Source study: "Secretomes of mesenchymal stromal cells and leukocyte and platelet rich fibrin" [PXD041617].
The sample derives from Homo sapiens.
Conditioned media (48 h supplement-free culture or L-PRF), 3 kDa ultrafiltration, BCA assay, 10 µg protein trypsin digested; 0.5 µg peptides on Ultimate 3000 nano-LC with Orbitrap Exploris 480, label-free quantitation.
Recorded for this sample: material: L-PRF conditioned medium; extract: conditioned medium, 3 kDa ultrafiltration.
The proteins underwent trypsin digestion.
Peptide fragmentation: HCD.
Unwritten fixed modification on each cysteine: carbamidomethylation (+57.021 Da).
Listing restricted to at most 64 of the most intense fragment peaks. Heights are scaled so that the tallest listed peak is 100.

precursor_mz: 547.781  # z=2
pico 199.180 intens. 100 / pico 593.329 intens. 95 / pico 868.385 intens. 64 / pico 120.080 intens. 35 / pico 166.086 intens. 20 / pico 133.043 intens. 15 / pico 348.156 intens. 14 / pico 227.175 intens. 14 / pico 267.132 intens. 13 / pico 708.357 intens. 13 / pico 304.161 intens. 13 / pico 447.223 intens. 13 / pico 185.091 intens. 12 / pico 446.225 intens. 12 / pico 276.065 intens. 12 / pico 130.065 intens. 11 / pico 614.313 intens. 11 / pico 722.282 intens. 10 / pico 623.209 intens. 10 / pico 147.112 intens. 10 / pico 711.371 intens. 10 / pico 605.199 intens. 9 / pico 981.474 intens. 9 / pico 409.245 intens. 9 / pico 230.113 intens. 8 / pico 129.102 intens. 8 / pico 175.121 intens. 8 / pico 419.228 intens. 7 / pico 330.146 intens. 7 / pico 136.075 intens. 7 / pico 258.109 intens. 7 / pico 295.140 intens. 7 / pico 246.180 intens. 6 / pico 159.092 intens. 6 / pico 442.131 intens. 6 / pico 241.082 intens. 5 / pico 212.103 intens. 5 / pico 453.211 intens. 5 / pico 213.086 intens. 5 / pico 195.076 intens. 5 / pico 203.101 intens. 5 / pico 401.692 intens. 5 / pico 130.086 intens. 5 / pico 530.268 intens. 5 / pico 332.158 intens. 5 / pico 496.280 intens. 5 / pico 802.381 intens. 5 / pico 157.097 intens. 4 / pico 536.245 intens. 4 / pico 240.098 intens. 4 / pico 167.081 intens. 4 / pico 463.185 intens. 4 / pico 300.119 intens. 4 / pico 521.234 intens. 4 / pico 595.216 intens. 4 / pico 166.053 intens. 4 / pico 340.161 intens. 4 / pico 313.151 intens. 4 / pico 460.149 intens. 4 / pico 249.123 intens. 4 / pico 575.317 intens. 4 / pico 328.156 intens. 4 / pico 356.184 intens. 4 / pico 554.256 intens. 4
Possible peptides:
  LICDPSYVK (secure)
Explained intensity: 61%
Backbone bonds with an ion: 8 of 8
Residues whose order the peaks leave open: none
Marked peaks: a2+ 199.180; y5+ 593.329; y7+ 868.385; imm(C(cam)) 133.043; internal PSY 348.156; b2+ 227.175; y6+ 708.357; internal PSYV 447.223; internal PS 185.091; internal CD 276.065; y1+ 147.112; y8+ 981.474; y3+ 409.245; y1-H2O+ 129.102; internal PSY-H2O 330.146; imm(Y) 136.075; y2+ 246.180; internal DP 213.086; y1-NH3+ 130.086; y4+ 496.280; internal PS-CO 157.097; internal PS-H2O 167.081; internal DPSY 463.185; internal DPS 300.119; internal CDPS 460.149; y5-H2O+ 575.317